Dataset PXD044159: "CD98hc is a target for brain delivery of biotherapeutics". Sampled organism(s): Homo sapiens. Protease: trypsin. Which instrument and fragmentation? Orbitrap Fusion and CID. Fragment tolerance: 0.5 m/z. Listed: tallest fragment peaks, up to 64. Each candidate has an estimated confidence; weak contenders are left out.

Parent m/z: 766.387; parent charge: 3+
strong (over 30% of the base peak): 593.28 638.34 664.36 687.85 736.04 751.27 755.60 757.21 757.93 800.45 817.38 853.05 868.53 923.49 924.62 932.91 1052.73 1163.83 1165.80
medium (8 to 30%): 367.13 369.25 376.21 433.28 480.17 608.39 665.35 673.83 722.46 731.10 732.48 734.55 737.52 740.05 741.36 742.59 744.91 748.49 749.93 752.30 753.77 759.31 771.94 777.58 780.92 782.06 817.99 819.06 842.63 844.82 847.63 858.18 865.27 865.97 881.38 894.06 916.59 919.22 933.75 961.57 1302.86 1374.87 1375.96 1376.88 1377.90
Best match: (tmt)-QTWHVSC(cam)FVC(cam)VAC(cam)GK(tmt) (0.99)
Molecular formula: C95[13C]8H159N25[15N]2O26S3 | Matched intensity: 30% | Backbone bonds with an ion: 7 of 14 | Neutral mass: 2296.139 Da | Residues the ladder does not order: Q1-V5, S6-F8, C10-V11
Explained peaks:
ion	m/z
y1	376.21
y2	433.28
y3	593.28
b8++	638.34
y4	664.36
b9++	687.85
b11++	817.38
b12++	853.05
b5	881.38
y6	923.49
b13++	932.91
b14++ or y14-H2O++	961.57
b9	1374.87